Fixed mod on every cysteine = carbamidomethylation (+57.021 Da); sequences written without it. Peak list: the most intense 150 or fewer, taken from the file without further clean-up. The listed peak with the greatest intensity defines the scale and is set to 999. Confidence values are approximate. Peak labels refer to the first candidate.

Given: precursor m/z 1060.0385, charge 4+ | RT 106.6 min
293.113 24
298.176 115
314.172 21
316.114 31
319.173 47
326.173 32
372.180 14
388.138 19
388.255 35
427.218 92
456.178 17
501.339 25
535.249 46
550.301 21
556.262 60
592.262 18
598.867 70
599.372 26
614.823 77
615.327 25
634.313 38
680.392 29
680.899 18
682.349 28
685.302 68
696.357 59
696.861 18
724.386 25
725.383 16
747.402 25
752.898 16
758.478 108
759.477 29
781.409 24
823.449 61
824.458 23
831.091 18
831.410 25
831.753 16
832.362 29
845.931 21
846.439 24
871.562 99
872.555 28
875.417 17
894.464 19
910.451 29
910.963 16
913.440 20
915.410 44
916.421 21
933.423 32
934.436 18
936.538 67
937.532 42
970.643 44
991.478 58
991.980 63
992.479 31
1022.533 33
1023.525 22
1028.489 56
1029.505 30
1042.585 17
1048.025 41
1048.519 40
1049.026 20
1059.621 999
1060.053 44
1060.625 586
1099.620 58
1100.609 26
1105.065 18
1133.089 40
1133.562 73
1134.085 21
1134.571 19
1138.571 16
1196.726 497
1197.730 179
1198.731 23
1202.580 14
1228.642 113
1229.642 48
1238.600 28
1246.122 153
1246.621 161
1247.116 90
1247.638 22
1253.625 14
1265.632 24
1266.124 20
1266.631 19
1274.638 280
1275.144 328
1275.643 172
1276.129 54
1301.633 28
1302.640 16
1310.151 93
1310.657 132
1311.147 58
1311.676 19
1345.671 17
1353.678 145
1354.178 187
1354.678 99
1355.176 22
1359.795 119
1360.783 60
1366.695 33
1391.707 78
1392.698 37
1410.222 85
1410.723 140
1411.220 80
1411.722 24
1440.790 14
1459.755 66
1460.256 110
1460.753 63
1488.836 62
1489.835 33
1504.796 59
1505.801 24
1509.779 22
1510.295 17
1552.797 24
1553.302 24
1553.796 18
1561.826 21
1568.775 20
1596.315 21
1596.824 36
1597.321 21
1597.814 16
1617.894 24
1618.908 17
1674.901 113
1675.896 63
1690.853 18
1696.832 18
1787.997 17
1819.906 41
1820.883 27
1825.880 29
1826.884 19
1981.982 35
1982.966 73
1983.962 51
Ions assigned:
319.173,y3 +SGR
535.249,y5 +TD
634.313,y6 +V
747.402,y7 +L
894.464,y8 +F
1022.533,y9 +Q
1238.600,y11 +TD
1366.695,y12 +K
1568.775,y14 +SD
1696.832,y15 +Q
1825.880,y16 +E
913.440,y16^2
1981.982,y18 +GV
991.478,y18^2
1048.025,y19^2 +L
1133.089,y21^2 +GL
1246.122,y23^2 +PE
831.091,y23^3
1274.638,y24^2 +G
1310.151,y25^2 +A
1353.678,y26^2 +S
1410.222,y27^2 +L
1459.755,y28^2 +V
1552.797,y30^2 +SV
1596.315,y31^2 +S
298.176,b3 +[Acetyl]-AAL
427.218,b4 +E
556.262,b5 +E
685.302,b6 +E
832.362,b7 +F
933.423,b8 +T
1133.562,b10 +LS
1265.632,y24-18^2
915.410,b8-18
1028.489,b9-18
1202.580,b11-18
1301.633,b12-18
314.172,ALE internal
372.180,LEE internal
388.138,EEE internal
916.421,b8-18+i
991.980,y18^2+i
992.479,y18^2+2i
1048.519,y19^2+i
1049.026,y19^2+2i
1134.571,b10+i
1246.621,y23^2+i
1247.116,y23^2+2i
1266.124,y24-18^2+i
1266.631,y24-18^2+2i
1275.144,y24^2+i
1275.643,y24^2+2i
1302.640,b12-18+i
1310.657,y25^2+i
1311.147,y25^2+2i
1354.178,y26^2+i
1354.678,y26^2+2i
1355.176,y26^2+3i
1410.723,y27^2+i
1411.220,y27^2+2i
1411.722,y27^2+3i
1460.256,y28^2+i
1460.753,y28^2+2i
1553.302,y30^2+i
1553.796,y30^2+2i
1596.824,y31^2+i
1597.321,y31^2+2i
1597.814,y31^2+3i
1826.884,y16+i
Putative peptide: [Acetyl]-AALEEEFTLSSVVLSAGPEGLLGVEQSDKTDQFLVTDSGR (0.99)
Mods: acetylation on the N-terminus | Molecular formula: C184H294N46O68 | Monoisotopic mass: 4236.0962 Da | Mass error: +6.8 ppm | Explained intensity: 45% | Cleavages seen: 28 of 39 | Residues the ladder does not order: A1-L3, S11-V12, P18-E19, G20-L21, G23-V24, S27-D28, T30-D31, T36-D37, S38-R40

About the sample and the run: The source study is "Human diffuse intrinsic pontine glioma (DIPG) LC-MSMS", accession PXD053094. The material is from Homo sapiens. Experimental condition: material: anti-Flag immunoprecipitate from whole-cell lysate; extract: Flag affinity pull-down, SDS-PAGE gel bands. Cleavage enzyme: trypsin. Which instrument and fragmentation? Q Exactive HF and HCD.